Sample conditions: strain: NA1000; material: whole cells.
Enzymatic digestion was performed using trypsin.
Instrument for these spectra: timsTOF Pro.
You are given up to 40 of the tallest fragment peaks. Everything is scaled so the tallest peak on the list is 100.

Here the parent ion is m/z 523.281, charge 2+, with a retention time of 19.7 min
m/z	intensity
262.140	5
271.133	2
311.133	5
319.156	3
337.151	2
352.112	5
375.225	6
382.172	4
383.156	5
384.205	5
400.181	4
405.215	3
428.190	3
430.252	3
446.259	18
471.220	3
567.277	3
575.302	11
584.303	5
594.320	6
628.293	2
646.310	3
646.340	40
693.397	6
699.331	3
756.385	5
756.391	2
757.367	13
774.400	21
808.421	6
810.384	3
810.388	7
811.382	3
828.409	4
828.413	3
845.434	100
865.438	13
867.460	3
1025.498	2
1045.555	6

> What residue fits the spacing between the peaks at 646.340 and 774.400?
The spacing of 128.060 matches glutamine (Q), whose residue mass is 128.059.

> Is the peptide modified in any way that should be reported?
Modifications to report: none.

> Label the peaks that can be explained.
262.14 y2 +DK, 375.23 y3 +L, 446.26 y4 +A, 575.30 y5 +E, 646.34 y6 +A, 774.40 y7 +Q, 845.43 y8 +A, 756.39 y7-H2O, 757.37 y7-NH3, 828.41 y8-NH3, 1045.56 parent, 400.18 int AQAE

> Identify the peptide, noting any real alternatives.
{"TVAQAEALDK": "high"}

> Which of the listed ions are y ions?
y2, y3, y4, y5, y6, y7 and y8.

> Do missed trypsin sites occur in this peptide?
There are none.